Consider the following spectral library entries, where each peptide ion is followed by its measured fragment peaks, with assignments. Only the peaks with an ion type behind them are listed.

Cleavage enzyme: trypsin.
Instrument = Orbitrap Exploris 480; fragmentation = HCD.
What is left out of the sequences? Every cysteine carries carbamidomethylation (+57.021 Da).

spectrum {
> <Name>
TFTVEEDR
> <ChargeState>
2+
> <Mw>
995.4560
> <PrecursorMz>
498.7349
idx,m/z,Intensität [%],Zuordnung
1,120.0806,66,immonium F
2,158.0925,13,y1-NH3
3,173.1282,17,internal TV-CO
4,175.1187,46,y1
5,201.1231,14,internal TV
6,221.1281,100,a2
7,229.1181,15,internal VE
8,249.1238,18,b2
9,290.1448,11,y2
10,419.1883,9,y3
11,548.2292,27,y4
12,647.2968,24,y5
13,748.3452,64,y6
}
Certainty: very high

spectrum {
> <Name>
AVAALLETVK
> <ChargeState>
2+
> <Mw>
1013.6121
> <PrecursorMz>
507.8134
idx,m/z,Intensität [%],Zuordnung
1,129.1014,41,y1-H2O
2,130.0857,10,y1-NH3
3,143.1170,100,a2
4,147.1120,24,y1
5,171.1118,47,b2
6,242.1486,23,b3
7,256.1638,10,internal AAL
8,347.2256,9,y3
9,589.3525,15,y5
10,702.4348,12,y6
11,773.4725,15,y7
12,844.5087,34,y8
}
Certainty: very high